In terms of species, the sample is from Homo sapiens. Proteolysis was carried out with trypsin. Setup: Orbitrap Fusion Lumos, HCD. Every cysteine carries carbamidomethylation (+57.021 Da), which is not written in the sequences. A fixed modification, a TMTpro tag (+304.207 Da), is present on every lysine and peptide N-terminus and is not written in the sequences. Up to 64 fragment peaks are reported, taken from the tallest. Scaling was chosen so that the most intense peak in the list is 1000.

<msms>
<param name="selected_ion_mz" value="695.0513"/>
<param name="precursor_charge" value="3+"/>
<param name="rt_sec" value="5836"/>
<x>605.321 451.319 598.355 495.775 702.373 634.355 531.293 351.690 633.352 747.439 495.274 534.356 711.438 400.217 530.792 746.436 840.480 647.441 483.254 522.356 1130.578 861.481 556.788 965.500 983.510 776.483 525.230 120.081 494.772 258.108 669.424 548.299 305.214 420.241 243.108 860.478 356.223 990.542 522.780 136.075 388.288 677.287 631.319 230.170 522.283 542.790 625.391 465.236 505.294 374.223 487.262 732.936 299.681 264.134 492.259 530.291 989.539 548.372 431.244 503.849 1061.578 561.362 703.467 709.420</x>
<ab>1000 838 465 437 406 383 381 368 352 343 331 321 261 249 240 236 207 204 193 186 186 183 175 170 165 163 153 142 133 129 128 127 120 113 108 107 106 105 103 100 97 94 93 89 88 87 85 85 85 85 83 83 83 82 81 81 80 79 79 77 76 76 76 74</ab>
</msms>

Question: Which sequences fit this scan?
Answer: DQGPPPSFLELM(+15.99)K, very strong, 99%

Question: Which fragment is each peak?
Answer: 451.319 y1; 598.355 y2; 299.681 y2^2; 711.438 y3; 356.223 y3^2; 840.480 y4; 420.241 b1; 548.299 b2; 605.321 b3; 702.373 b4; 983.510 b7; 1130.578 b8; 534.356 y2-64; 647.441 y3-64; 776.483 y4-64; 634.355 y8-17^2; 530.291 b2-18; 965.500 b7-18; 120.081 F immonium; 305.214 cleaved tag

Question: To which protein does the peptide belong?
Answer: Paraneoplastic antigen Ma2 (PNMA2, Q9UL42), residues 317 to 329.

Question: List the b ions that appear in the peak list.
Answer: b1, b2, b3, b4, b7 and b8.

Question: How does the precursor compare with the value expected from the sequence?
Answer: The computed m/z is 695.0512; the error is therefore +0.2 ppm.

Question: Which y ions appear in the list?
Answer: y1, y2, y3 and y4.